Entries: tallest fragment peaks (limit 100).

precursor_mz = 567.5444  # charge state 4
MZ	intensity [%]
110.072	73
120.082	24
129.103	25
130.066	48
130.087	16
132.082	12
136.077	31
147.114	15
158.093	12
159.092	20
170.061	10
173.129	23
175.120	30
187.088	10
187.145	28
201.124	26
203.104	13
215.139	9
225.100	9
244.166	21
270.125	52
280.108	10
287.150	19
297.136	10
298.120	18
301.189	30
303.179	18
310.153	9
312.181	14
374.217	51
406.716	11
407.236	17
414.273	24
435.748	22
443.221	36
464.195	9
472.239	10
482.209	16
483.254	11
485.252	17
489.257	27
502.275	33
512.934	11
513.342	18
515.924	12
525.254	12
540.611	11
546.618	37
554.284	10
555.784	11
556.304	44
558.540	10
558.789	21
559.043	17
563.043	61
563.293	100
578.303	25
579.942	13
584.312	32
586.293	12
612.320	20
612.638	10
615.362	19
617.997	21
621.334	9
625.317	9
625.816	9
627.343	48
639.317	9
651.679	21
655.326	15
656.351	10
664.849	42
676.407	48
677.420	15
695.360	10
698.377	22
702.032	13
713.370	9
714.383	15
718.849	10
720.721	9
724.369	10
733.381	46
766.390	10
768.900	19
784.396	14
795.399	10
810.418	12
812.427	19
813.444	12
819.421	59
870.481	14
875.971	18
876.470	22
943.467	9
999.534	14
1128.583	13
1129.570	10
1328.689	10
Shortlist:
1. QWTTITAHSLEEGHYVIGPK, very high
Modified residues: none; Elemental formula: C103H155N27O31; Monoisotopic mass: 2266.1382 Da; Mass error: +4.5 ppm; Source protein: GRB2-associated and regulator of MAPK protein 1 (GAREM1, Q9H706); Position in protein: 60-79; Taxon: Homo sapiens; Neutral mass: 2266.148 Da; Residues the ladder does not order: Q1-W2
Peaks accounted for: 110.07 = immonium H, 129.10 = y1-18, 130.09 = y1-17, 136.08 = immonium Y, 147.11 = y1, 159.09 = immonium W, 173.13 = internal SL-28, 187.15 = internal TI-28, 201.12 = internal SL, 203.10 = internal TT, 215.14 = internal TI, 225.10 = internal HS, 244.17 = y2, 287.15 = a2, 297.14 = b2-18, 298.12 = b2-17, 301.19 = y3, 310.15 = internal TAH, 407.24 = y7^2, 414.27 = y4, 435.75 = y8^2, 489.26 = y13^3, 512.93 = y14^3, 513.34 = y5, 546.62 = y15^3, 555.78 = y10-18^2, 563.04 = parent-18^4, 563.29 = parent-17^4, 584.31 = y16^3, 612.32 = b5-18, 618.00 = y17^3, 621.33 = y11^2, 625.82 = b11-18^2, 651.68 = y18^3, 664.85 = y12^2, 676.41 = y6, 713.37 = b6-18, 718.85 = b13-18^2, 724.37 = y13-18^2, 733.38 = y13^2, 768.90 = y14^2, 784.40 = b7-18, 810.42 = y15-18^2, 819.42 = y15^2, 870.48 = y8, 875.97 = y16^2, 876.47 = y16^2 13C, 999.53 = y9, 1128.58 = y10, 1328.69 = y12

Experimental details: The sample was obtained from Homo sapiens. The peptides come from proteins digested with trypsin. These are HCD spectra.